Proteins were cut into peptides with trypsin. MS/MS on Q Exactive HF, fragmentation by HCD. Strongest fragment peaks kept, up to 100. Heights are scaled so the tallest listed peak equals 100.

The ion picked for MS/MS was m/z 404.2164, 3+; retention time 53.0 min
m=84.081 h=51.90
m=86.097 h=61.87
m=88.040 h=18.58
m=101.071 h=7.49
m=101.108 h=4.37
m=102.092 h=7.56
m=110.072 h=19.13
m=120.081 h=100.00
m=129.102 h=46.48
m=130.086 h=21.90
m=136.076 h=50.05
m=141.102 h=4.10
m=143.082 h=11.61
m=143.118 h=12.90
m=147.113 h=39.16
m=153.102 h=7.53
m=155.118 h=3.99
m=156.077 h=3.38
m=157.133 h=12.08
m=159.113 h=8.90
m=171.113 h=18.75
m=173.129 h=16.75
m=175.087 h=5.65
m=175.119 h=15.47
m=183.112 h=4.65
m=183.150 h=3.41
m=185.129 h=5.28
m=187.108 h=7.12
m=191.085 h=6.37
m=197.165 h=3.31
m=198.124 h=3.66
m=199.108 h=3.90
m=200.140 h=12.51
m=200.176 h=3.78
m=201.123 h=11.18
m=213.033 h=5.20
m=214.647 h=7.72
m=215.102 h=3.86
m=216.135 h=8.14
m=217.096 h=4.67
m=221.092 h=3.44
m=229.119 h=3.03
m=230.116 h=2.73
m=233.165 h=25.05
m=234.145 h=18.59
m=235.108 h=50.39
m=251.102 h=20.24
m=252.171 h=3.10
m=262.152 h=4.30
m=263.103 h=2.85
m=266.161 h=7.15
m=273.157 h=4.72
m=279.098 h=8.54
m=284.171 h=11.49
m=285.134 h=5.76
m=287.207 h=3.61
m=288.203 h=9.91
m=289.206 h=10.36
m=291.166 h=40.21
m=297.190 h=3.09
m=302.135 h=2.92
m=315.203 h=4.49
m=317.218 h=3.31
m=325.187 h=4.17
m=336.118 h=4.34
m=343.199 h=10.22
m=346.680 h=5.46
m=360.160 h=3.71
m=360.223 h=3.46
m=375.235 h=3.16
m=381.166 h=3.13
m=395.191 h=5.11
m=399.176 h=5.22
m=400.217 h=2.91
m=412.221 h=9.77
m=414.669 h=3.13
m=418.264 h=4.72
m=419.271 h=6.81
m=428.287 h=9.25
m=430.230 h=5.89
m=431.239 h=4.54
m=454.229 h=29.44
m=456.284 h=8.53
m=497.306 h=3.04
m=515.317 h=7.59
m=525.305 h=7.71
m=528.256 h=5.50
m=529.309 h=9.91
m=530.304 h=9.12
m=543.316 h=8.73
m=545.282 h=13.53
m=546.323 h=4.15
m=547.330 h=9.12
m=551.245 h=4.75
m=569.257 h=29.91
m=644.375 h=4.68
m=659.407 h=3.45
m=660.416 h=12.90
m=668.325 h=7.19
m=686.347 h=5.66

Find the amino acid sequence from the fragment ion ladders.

Charge 3+ and m/z 404.2164 put the neutral mass of the precursor at 1209.627 Da.

Beginning at water plus a proton (19.018), read the y ions from the C-terminus:
y1 147.113: +128.095 = K
y2 234.145: +87.032 = S
y3 291.166: +57.021 = G
y4 454.229: +163.063 = Y
y5 569.257: +115.028 = D
y6 668.325: +99.068 = V
Subtracting the last y ion from MH+: 542.31 = a gap that this step does not resolve

b series, N-terminal end first, starting from the mass of a proton (1.007):
b ion 343.199: +342.192 = a gap, perhaps R + W
b ion 456.284: +113.085 = L/I
b ion 543.316: +87.032 = S

Putting the steps together: [gap 342.192]LSVDYGSK. This is not a full sequence. Any L could be I.

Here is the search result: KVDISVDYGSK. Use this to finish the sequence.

Gap 342.192 -> KVD (342.190)
Total: 1209.624 Da calculated, 1209.627 Da from the precursor.

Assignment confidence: secure
Matched peaks: 84.081 -> immonium K-NH3, 86.097 -> immonium L/I, 88.040 -> immonium D, 101.108 -> a(1), 129.102 -> y(1)-H2O, 130.086 -> y(1)-NH3, 136.076 -> immonium Y, 147.113 -> y(1), 200.176 -> a(2), 216.135 -> y(2)-H2O, 234.145 -> y(2), 273.157 -> y(3)-H2O, 285.134 -> y(5)^2, 291.166 -> y(3), 302.135 -> int. SVD, 315.203 -> a(3), 325.187 -> b(3)-H2O, 336.118 -> int. DYG, 343.199 -> b(3), 428.287 -> a(4), 454.229 -> y(4), 456.284 -> b(4), 515.317 -> a(5), 525.305 -> b(5)-H2O, 543.316 -> b(5), 551.245 -> y(5)-H2O, 569.257 -> y(5), 668.325 -> y(6)